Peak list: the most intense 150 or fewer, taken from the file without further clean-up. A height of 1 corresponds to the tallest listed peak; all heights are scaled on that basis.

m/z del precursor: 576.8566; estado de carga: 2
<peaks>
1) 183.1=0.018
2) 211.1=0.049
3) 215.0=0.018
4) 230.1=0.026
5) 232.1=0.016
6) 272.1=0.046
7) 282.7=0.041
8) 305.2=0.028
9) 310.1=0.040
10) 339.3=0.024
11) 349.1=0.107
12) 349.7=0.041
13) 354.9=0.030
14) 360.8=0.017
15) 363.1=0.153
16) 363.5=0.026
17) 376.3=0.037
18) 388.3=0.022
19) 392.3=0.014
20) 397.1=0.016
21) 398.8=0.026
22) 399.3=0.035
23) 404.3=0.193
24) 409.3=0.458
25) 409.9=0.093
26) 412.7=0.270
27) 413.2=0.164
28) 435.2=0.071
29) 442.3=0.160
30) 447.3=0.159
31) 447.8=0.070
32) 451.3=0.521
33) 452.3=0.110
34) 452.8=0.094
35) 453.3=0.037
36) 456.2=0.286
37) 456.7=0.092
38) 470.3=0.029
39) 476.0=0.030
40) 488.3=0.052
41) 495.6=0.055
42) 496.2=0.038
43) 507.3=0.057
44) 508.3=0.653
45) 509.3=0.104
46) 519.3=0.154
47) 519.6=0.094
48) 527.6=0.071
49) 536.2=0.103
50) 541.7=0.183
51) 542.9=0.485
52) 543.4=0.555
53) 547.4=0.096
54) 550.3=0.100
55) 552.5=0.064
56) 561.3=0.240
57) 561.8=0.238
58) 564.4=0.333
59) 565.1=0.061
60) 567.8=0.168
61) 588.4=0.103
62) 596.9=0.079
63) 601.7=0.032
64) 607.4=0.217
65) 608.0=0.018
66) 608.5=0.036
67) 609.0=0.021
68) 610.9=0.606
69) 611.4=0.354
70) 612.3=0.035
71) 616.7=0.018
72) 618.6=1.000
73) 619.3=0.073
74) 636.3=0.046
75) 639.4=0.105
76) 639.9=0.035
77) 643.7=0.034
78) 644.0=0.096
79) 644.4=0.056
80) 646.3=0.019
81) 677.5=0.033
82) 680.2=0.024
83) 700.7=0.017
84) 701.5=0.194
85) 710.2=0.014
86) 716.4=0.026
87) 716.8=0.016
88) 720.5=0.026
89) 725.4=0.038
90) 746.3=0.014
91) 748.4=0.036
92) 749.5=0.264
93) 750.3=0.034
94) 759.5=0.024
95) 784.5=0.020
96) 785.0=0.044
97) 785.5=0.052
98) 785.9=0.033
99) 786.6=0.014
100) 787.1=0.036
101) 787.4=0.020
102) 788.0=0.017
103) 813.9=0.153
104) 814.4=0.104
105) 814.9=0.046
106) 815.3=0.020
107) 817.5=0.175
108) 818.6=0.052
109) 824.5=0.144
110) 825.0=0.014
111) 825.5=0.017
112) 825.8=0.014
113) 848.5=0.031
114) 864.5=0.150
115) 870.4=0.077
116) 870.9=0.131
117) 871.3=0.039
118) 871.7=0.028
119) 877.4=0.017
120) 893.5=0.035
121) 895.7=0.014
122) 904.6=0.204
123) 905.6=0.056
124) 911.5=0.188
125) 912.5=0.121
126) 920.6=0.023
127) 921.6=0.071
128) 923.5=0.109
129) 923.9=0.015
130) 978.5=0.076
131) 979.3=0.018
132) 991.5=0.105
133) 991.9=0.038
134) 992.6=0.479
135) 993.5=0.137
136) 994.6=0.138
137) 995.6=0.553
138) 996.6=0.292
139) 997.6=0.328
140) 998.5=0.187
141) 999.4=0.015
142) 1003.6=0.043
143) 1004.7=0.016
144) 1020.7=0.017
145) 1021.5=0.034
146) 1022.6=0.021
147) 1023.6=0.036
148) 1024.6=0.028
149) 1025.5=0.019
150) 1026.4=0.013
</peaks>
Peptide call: (tmtpro)-VLAIYGGR
Match probability: 90%
Monoisotopic mass: 1151.6987 Da
Bonds covered: 7 of 7
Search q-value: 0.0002
Order taken from the database: none
Matched peaks:
636.3  y6
749.5  y7
404.3  b1
588.4  b3
701.5  b4
864.5  b5
921.6  b6
978.5  b7
435.2  y4-17
619.3  y6-17
376.3  a1
567.8  p-18^2

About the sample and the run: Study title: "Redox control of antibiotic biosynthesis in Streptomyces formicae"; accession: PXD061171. Organism of origin: Streptomyces formicae. Experimental condition: material: whole-cell biomass; medium: SFM agar; time: 5 days growth. Protease used: trypsin. The measurements used Orbitrap Eclipse as the mass spectrometer and CID for fragmentation. Low-resolution MS/MS; allow 0.5 m/z on fragment masses.